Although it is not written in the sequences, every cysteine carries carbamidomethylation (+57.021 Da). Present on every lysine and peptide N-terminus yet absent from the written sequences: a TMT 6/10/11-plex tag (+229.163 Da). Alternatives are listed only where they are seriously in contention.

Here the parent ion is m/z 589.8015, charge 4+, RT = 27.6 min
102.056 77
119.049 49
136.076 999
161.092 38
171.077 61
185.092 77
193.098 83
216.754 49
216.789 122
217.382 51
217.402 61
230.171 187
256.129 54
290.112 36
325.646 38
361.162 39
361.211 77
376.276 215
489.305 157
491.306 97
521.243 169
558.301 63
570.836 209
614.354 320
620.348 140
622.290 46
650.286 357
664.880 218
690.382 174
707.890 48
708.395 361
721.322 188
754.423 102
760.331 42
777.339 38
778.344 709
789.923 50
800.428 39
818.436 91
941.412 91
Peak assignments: Imm-E at 102.06, Imm-Y at 136.08, whole tag at 230.17, b1 at 361.21, y1 at 376.28, y4++ at 489.31, y2 at 491.31, b2 at 521.24, y5++ at 570.84, y6++ at 614.35, y3 at 620.35, a3 at 622.29, b3 at 650.29, y7++ at 664.88, y8++ at 708.40, b4 at 721.32, b5-H2O at 760.33, b5 at 778.34, y9++ at 789.92, y10++ at 818.44, b6 at 941.41
Interpretation: MCEAGYSTSYKEDK 0.99
Mods: only the fixed ones; Chemical formula: C93[13C]12H165N20[15N]3O33S2; Monoisotopic mass: 2355.1695 Da; Precursor error: +3.1 ppm; Share of listed intensity explained: 80%; Cleavages seen: 13 of 13; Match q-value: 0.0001; Source protein: Cathepsin B (Ctsb, P00787); Residues: 210-223; Organism: Rattus norvegicus; Neutral mass: 2355.177 Da

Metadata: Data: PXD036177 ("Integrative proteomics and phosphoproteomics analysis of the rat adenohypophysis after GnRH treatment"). The specimen is from Rattus norvegicus. Experimental condition: material: adenohypophysis; multiplexed conditions: negative control and GnRH (gonadorelin) treated. Digestion: trypsin. Fragmentation was carried out by HCD, with Q Exactive HF as the instrument.